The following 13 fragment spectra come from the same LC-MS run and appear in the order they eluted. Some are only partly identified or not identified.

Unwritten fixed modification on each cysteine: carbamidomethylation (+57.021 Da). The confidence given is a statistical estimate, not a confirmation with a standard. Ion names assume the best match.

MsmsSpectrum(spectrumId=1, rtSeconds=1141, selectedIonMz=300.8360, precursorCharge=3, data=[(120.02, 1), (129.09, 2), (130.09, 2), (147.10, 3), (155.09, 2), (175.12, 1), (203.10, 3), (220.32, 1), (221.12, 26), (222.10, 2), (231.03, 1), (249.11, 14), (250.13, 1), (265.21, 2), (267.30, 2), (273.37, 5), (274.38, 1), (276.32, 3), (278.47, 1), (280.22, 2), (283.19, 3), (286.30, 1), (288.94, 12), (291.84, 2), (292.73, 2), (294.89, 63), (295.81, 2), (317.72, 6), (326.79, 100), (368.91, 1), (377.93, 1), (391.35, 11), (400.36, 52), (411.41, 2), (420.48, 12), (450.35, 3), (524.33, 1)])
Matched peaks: [(147.10, "y1"), (450.35, "y3"), (276.32, "y4^2+"), (326.79, "y5^2+"), (400.36, "y6^2+"), (249.11, "b2"), (129.09, "y1-H2O"), (317.72, "y5-H2O^2+"), (391.35, "y6-H2O^2+"), (221.12, "a2"), (294.89, "precursor-H2O^3+")]
Top candidate: TFTTFRK
Match confidence: very high
Competing matches: none
Theoretical neutral mass: 899.4865 Da; Error: -0.4 ppm

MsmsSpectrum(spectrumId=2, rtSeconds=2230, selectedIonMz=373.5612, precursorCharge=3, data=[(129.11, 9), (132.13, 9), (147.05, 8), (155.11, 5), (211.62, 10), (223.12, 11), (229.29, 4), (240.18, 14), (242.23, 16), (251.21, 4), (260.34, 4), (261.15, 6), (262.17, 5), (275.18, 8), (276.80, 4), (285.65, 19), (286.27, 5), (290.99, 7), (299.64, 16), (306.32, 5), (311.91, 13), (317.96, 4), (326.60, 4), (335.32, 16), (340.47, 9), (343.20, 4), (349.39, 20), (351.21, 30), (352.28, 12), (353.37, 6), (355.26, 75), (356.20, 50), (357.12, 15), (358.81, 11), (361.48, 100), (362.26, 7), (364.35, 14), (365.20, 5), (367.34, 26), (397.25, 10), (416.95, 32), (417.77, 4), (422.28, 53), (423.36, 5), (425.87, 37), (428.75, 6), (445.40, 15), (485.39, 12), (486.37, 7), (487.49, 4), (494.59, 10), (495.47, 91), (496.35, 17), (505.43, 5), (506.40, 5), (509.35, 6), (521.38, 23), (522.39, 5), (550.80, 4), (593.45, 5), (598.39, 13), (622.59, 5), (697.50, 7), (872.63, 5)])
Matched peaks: [(147.05, "y1"), (275.18, "y2"), (422.28, "y3"), (211.62, "y3^2+"), (240.18, "y4^2+"), (495.47, "y8^2+"), (242.23, "b2"), (697.50, "b6"), (349.39, "b6^2+"), (129.11, "y1-H2O"), (311.91, "b5-H2O^2+"), (340.47, "b6-H2O^2+"), (343.20, "a3"), (423.36, "y3 isotope")]
Top candidate: QLEIRGFKK
Match confidence: very low
Competing matches: QIEIRGFKK (very low)
Mass alone cannot separate the I and L versions.

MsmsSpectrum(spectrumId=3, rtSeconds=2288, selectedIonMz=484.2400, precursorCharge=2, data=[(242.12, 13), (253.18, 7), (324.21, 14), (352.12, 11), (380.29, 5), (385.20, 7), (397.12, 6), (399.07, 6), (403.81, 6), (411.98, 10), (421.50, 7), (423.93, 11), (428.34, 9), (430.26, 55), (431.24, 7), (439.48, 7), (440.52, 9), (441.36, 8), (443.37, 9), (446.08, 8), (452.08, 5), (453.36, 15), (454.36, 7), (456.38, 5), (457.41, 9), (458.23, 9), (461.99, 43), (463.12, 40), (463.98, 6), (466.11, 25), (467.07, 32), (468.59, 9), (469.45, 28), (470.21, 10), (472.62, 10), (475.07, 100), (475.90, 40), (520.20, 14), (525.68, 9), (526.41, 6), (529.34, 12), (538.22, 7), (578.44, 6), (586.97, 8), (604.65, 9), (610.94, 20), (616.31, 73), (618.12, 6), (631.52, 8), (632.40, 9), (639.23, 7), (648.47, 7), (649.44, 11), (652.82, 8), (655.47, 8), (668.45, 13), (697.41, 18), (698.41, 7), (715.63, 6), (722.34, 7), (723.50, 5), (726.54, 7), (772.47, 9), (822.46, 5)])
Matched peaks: nothing assigned
Top candidate: no peptide assigned

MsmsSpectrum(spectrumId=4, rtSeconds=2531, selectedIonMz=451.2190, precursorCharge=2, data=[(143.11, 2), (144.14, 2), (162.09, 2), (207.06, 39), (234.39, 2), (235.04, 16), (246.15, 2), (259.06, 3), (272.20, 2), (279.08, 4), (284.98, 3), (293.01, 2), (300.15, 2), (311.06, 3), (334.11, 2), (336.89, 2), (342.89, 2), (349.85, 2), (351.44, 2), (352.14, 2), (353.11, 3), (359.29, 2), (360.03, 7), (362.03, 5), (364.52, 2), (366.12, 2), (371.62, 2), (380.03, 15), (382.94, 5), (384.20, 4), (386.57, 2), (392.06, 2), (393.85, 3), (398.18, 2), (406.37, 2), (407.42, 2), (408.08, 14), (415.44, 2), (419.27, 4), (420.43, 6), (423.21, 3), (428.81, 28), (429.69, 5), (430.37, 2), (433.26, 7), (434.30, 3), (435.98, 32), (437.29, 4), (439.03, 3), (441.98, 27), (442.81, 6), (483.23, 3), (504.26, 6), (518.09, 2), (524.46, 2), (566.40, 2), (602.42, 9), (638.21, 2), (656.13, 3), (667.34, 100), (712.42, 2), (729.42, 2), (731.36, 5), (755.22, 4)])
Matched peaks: [(246.15, "y2"), (504.26, "y4"), (667.34, "y5"), (408.08, "y6^2+"), (235.04, "b2"), (398.18, "b3"), (656.13, "b5"), (755.22, "b6"), (380.03, "b3-H2O"), (207.06, "a2"), (441.98, "precursor-H2O^2+")]
Top candidate: SFYEEVK
Match confidence: low
Competing matches: none

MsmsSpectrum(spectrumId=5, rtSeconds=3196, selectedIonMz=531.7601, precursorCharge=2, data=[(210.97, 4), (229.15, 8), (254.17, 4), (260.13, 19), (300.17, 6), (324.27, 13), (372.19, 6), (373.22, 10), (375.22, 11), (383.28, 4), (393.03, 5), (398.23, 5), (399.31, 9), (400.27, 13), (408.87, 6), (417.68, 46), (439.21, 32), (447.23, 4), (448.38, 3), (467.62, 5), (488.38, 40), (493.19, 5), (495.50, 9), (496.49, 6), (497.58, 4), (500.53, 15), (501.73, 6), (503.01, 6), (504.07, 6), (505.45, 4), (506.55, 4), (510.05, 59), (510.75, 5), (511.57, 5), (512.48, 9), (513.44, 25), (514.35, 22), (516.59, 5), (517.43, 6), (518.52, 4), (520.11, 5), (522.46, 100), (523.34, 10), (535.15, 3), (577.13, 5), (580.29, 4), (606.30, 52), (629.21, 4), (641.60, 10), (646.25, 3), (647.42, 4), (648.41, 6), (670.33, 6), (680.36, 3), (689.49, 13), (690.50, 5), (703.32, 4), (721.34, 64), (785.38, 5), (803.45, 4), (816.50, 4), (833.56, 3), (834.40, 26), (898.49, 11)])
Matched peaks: [(260.13, "y2"), (375.22, "y3"), (606.30, "y5"), (721.34, "y6"), (834.40, "y7"), (417.68, "y7^2+"), (229.15, "b2"), (803.45, "b7"), (703.32, "y6-H2O"), (324.27, "b3-H2O"), (439.21, "b4-H2O"), (670.33, "b6-H2O"), (785.38, "b7-H2O"), (898.49, "b8-H2O"), (522.46, "precursor-H2O^2+")]
Top candidate: EVLDACDIK
Match confidence: very high
Competing matches: none
Theoretical neutral mass: 1061.5063 Da; Error: -0.6 ppm

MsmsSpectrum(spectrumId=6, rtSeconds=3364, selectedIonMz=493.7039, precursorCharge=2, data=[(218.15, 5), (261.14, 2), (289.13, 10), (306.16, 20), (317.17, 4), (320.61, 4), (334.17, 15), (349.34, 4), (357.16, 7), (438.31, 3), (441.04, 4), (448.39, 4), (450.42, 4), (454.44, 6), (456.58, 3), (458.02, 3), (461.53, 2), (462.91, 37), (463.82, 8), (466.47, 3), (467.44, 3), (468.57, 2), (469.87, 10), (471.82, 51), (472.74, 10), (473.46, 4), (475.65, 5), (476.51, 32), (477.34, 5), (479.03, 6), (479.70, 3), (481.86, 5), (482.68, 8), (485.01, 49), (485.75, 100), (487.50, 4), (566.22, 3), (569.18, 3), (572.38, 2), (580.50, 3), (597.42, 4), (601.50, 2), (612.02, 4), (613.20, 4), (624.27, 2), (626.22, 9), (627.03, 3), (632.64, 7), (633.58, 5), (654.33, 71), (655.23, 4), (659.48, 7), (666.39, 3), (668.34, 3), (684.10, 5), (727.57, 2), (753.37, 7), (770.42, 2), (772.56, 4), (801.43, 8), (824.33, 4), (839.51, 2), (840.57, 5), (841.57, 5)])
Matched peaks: nothing assigned
Top candidate: no peptide assigned

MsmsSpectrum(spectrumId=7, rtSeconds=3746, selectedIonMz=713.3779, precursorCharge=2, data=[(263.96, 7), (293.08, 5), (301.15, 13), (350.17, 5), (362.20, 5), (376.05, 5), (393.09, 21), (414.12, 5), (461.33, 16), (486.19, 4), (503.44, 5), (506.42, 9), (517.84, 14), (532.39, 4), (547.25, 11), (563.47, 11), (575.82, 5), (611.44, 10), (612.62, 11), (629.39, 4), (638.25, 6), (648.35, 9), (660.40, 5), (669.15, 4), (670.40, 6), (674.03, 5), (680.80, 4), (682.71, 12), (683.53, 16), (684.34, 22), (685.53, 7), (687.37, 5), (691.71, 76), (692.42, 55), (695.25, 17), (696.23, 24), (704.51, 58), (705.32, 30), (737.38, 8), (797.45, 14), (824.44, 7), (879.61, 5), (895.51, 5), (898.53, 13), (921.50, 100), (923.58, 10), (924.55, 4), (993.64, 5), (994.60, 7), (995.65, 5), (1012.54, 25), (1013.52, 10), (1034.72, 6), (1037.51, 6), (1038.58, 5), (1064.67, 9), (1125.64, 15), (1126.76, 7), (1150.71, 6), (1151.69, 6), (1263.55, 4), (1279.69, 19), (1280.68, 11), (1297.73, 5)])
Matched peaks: [(503.44, "y4"), (638.25, "b5"), (737.38, "b6"), (824.44, "b7"), (923.58, "b8"), (1037.51, "b9"), (1150.71, "b10"), (1279.69, "b11"), (486.19, "y4-NH3"), (895.51, "a8"), (704.51, "precursor-H2O^2+"), (924.55, "b8 isotope"), (1038.58, "b9 isotope"), (1151.69, "b10 isotope"), (1280.68, "b11 isotope")]
Top candidate: NRYGFVSVNLEK
Match confidence: high
Competing matches: none
Theoretical neutral mass: 1424.7412 Da; Error: +0.0 ppm

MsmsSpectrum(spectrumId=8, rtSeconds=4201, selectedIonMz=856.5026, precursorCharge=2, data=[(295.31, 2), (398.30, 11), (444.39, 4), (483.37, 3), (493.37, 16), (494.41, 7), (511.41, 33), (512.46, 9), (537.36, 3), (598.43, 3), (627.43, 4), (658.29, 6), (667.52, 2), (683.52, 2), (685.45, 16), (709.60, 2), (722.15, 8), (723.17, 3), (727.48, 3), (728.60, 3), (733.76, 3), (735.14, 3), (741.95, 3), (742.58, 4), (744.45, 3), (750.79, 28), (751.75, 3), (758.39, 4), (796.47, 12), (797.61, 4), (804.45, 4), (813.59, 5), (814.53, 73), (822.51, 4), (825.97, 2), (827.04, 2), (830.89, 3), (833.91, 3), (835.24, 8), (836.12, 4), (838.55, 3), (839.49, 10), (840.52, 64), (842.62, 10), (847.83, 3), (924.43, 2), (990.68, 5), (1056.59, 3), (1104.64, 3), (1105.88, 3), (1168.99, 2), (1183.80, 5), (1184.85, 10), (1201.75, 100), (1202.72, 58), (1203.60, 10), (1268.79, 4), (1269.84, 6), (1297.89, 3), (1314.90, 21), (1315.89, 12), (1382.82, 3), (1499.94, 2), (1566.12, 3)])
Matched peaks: [(444.39, "y4"), (990.68, "y10"), (1104.64, "y11"), (1201.75, "y12"), (1314.90, "y13"), (722.15, "y14^2+"), (1499.94, "y15"), (750.79, "y15^2+"), (398.30, "b4"), (511.41, "b5"), (1268.79, "b13"), (1566.12, "b16"), (814.53, "y8-H2O"), (1183.80, "y12-H2O"), (1184.85, "y12-NH3"), (1297.89, "y13-NH3"), (493.37, "b5-H2O"), (483.37, "a5"), (512.46, "b5 isotope"), (1202.72, "y12 isotope"), (1315.89, "y13 isotope")]
Top candidate: LVGKLPNGTTATDLALK
Match confidence: high
Competing matches: none
Theoretical neutral mass: 1710.9880 Da; Error: +1.6 ppm

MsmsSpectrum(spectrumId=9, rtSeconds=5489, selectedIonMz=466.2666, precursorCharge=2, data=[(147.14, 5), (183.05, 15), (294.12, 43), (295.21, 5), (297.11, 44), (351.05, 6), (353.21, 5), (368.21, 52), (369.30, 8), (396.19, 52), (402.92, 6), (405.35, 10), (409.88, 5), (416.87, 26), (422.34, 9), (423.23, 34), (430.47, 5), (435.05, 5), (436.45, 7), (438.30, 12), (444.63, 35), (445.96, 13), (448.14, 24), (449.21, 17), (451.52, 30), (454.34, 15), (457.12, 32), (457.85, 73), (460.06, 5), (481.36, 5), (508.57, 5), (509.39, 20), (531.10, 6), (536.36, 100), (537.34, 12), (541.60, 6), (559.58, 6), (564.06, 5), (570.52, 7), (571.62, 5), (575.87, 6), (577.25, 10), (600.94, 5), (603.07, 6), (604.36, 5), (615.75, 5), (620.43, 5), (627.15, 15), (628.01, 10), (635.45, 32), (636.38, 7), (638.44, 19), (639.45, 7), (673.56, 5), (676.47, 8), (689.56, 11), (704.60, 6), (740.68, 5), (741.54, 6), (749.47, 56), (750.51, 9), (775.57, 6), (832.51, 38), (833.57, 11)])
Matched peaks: nothing assigned
Top candidate: no peptide assigned

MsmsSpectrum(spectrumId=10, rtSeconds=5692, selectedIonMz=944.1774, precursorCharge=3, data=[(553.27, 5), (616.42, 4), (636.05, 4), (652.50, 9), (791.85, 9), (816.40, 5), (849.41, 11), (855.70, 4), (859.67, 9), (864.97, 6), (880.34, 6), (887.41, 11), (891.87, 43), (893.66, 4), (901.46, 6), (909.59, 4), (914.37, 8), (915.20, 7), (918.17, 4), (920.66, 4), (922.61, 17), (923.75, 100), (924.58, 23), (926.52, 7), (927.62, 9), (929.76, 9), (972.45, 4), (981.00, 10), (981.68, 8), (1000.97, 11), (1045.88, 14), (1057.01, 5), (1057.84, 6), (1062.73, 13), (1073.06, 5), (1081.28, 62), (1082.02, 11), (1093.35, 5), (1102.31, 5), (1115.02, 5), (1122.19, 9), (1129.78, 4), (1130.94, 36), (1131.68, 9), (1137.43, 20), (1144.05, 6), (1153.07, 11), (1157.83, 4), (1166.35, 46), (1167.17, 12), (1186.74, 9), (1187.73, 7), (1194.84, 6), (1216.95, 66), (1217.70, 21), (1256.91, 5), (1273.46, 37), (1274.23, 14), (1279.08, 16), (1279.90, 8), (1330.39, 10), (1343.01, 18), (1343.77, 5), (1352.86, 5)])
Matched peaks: [(616.42, "y6"), (923.75, "y17^2+"), (981.00, "y18^2+"), (1045.88, "y19^2+"), (1081.28, "y20^2+"), (1130.94, "y21^2+"), (1166.35, "y22^2+"), (1216.95, "y23^2+"), (1273.46, "y24^2+"), (849.41, "y24^3+"), (1279.08, "b25^2+"), (1343.01, "b26^2+"), (1352.86, "y12-H2O"), (553.27, "b6-H2O"), (652.50, "b7-H2O")]
Top candidate: ATILTAVAEDPTGYGRIIRSENGAVQK
Match confidence: high
Competing matches: none
Theoretical neutral mass: 2829.4985 Da; Error: +4.2 ppm

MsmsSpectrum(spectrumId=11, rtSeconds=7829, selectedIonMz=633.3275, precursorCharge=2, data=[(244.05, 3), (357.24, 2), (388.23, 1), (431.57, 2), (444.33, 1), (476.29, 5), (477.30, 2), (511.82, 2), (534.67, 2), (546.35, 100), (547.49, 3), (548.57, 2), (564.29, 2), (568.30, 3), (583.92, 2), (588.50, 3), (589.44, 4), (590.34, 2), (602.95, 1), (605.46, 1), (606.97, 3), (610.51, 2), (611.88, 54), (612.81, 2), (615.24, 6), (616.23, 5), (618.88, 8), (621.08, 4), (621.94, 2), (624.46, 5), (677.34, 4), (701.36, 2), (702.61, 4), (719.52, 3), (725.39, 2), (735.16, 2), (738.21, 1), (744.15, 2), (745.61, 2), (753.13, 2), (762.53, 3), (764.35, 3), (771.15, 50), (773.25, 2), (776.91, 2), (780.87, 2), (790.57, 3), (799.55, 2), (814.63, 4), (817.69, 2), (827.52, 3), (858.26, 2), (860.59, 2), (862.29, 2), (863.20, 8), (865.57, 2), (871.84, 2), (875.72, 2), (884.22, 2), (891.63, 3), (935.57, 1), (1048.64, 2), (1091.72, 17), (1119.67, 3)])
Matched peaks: nothing assigned
Top candidate: no confident match

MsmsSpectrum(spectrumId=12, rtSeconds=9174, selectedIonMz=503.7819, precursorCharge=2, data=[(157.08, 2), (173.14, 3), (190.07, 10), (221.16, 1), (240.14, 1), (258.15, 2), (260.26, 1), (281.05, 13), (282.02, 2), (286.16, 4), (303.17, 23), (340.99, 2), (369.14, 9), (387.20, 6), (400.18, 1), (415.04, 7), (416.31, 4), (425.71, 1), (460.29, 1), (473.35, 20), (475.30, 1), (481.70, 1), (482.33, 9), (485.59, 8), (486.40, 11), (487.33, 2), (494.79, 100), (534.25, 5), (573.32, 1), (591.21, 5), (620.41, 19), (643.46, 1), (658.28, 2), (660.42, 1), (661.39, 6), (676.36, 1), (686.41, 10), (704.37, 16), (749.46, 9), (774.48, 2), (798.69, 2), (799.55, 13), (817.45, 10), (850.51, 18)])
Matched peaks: nothing assigned
Top candidate: unassigned

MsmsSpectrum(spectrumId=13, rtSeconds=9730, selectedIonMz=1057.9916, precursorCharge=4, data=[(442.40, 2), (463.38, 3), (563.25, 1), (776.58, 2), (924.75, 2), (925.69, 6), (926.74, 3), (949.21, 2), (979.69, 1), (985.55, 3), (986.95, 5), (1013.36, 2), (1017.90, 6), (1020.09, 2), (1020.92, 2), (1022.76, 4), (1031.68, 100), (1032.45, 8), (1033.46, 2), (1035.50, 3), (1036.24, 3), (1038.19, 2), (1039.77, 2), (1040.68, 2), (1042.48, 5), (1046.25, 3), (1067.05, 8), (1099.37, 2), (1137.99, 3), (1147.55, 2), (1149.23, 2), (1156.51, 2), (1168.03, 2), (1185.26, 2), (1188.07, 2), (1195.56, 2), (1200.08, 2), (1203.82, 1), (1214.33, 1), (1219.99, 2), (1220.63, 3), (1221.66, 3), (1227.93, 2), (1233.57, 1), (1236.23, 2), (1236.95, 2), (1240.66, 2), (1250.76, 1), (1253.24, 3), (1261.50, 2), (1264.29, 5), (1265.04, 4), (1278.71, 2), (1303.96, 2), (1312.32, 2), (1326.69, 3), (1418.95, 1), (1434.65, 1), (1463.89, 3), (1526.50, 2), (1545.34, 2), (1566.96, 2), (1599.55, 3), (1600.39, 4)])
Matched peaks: [(463.38, "y7^2+"), (1067.05, "y27^3+"), (1031.68, "b10")]
Top candidate: DDHPLASHSAITLKDLDHEPMIVCDGGYESPFIDMFR
Match confidence: low
Competing matches: none

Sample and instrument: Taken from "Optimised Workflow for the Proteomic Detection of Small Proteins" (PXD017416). The sample analysed here came from Bacillus subtilis subsp. subtilis str. 168. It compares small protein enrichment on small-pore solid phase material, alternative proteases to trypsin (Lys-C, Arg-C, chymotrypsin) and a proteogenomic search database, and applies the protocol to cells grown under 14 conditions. The sample: strain: 168 trp+; material: cells; extract: Lys-C digest; method: LTQ Orbitrap Elite, CID. The peptides come from proteins digested with trypsin. Method used for fragmentation: CID. Low-resolution MS/MS; allow 0.5 m/z on fragment masses.